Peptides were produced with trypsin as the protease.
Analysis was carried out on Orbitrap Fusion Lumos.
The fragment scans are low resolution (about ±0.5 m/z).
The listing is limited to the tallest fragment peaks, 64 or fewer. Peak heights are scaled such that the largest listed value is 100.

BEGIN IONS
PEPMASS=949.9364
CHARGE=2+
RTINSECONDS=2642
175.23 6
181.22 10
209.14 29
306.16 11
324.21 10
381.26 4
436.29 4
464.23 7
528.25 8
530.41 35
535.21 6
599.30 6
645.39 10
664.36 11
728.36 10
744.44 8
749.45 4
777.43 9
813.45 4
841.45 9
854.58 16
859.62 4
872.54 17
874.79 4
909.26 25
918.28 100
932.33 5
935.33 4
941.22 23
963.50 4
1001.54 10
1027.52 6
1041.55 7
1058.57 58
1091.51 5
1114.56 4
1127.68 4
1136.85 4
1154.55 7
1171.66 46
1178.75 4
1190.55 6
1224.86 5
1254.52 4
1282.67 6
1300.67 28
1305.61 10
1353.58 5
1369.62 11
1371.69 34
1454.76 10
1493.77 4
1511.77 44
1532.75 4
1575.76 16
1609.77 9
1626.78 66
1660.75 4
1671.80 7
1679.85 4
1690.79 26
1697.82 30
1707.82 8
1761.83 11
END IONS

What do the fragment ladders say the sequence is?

At charge 2+, a precursor m/z of 949.9364 gives a neutral mass of 1897.858 Da.

y ions: C-terminus first, starting mass water plus a proton (19.018):
y1 175.23: +156.21 = R
y(n) 530.41: +355.18 = unidentified residues
y(n) 645.39: +114.98 = D
y(n) 744.44: +99.05 = V
y(n) 872.54: +128.10 = K/Q
y(n) 1001.54: +129.00 = E
y(n) 1058.57: +57.03 = G
y(n) 1171.66: +113.09 = L/I
y(n) 1300.67: +129.01 = E
y(n) 1371.69: +71.02 = A
y(n) 1575.76: +204.07 = a mass that would fit F + G, or G + M(+15.99)
y(n) 1690.79: +115.03 = D
y(n) 1761.83: +71.04 = A
Intact peptide (MH+) less the final y ion: 137.04 = H

b ions in order from the N-terminus, measured from a proton (1.007):
b2 209.14: +208.13 = a mass that would fit A + H
b3 324.21: +115.07 = D
b4 381.26: +57.05 = G
b5 528.25: +146.99 = possibly F, or M(+15.99)
b6 599.30: +71.05 = A
b7 728.36: +129.06 = E
b8 841.45: +113.09 = L/I
b(n) 1027.52: +186.07 = a mass that would fit W, or A + D, or E + G, or S + V
b(n) 1254.52: +227.00 = a mass that would fit A + R, or K/Q + V, or L/I + N
b(n) 1369.62: +115.10 = D

Reading, N- to C-terminus: HADG{146.99}AELGE(K/Q)VD{355.18}R (unresolved stretches are given as masses). Leu and Ile weigh the same, so both are written L.

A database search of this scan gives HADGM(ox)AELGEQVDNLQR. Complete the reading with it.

The gap of 146.99 is M(ox), calculated 147.035.
The gap of 355.18 is NLQ, calculated 355.186.
Peptide mass: 1897.859 Da (calculated).

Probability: 0.99
Assignments:
y(1) +R	175.23
y(4) +NLQ	530.41
y(5) +D	645.39
y(6) +V	744.44
y(7) +Q	872.54
y(8) +E	1001.54
y(9) +G	1058.57
y(10) +L	1171.66
y(11) +E	1300.67
y(12) +A	1371.69
y(14) +GM(ox)	1575.76
y(15) +D	1690.79
y(16) +A	1761.83
b(2) +HA	209.14
b(3) +D	324.21
b(4) +G	381.26
b(5) +M(ox)	528.25
b(6) +A	599.30
b(7) +E	728.36
b(8) +L	841.45
b(10) +GE	1027.52
b(12) +QV	1254.52
b(13) +D	1369.62
y(9)-NH3	1041.55
y(10)-NH3	1154.55
y(11)-H2O	1282.67
y(12)-H2O	1353.58
b(3)-H2O	306.16
b(16)-NH3	1707.82
a(2)	181.22
a(8)	813.45
y(7)-H2O or b(16)-NH3^2+	854.58
p-H2O^2+	941.22